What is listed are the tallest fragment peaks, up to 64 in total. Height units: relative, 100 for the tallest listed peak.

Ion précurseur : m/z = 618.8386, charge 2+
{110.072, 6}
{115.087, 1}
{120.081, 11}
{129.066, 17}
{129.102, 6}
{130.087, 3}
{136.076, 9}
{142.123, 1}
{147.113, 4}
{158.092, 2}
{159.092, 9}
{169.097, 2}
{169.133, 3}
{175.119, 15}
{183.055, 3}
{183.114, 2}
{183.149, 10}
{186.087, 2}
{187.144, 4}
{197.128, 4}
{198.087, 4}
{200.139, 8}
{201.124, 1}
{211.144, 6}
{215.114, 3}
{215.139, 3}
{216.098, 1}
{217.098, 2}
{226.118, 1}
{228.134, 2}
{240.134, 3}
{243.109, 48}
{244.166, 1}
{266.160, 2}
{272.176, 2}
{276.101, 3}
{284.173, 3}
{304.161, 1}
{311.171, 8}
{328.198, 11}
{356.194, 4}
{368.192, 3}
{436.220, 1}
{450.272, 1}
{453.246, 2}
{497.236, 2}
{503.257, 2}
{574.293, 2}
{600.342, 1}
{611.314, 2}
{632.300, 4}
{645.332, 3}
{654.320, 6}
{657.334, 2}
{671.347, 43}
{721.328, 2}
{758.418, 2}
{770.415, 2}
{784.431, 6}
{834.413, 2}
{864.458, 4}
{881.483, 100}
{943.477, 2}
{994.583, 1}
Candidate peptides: {"GANLPLPAAQER": "confident"}
Modified residues: none | Backbone bonds with an ion: 9 of 11 | Observed mass: 1235.663 Da
Assignments:
{110.072, 6} = ?
{115.087, 1} = ?
{120.081, 11} = ?
{129.066, 17} = b2
{129.102, 6} = ?
{130.087, 3} = ?
{136.076, 9} = ?
{142.123, 1} = ?
{147.113, 4} = ?
{158.092, 2} = y1-NH3
{159.092, 9} = ?
{169.097, 2} = internal PA
{169.133, 3} = ?
{175.119, 15} = y1
{183.055, 3} = ?
{183.114, 2} = ?
{183.149, 10} = internal LP-CO
{186.087, 2} = internal AN
{187.144, 4} = ?
{197.128, 4} = ?
{198.087, 4} = ?
{200.139, 8} = internal NL-CO
{201.124, 1} = ?
{211.144, 6} = internal LP
{215.114, 3} = a3
{215.139, 3} = ?
{216.098, 1} = ?
{217.098, 2} = ?
{226.118, 1} = ?
{228.134, 2} = internal NL
{240.134, 3} = internal PAA
{243.109, 48} = b3
{244.166, 1} = ?
{266.160, 2} = ?
{272.176, 2} = ?
{276.101, 3} = ?
{284.173, 3} = ?
{304.161, 1} = y2
{311.171, 8} = ?
{328.198, 11} = a4
{356.194, 4} = b4
{368.192, 3} = internal PAAQ
{436.220, 1} = b5-NH3
{450.272, 1} = internal PLPAA
{453.246, 2} = b5
{497.236, 2} = internal PAAQE
{503.257, 2} = y4
{574.293, 2} = y5
{600.342, 1} = ?
{611.314, 2} = ?
{632.300, 4} = ?
{645.332, 3} = ?
{654.320, 6} = y6-NH3
{657.334, 2} = ?
{671.347, 43} = y6
{721.328, 2} = ?
{758.418, 2} = ?
{770.415, 2} = ?
{784.431, 6} = y7
{834.413, 2} = ?
{864.458, 4} = y8-NH3
{881.483, 100} = y8
{943.477, 2} = ?
{994.583, 1} = ?

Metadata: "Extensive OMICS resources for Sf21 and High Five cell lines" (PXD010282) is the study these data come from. The study's record names Spodoptera frugiperda and Trichoplusia ni. The sample: strain: Sf21; material: cells; extract: tryptic peptides, high pH reversed-phase prefractionated; method: MaxQuant Andromeda peak list, HCD FTMS. Peptides were produced with trypsin as the protease. Where isotope peaks gave a fragment's charge, it was converted to its singly charged m/z.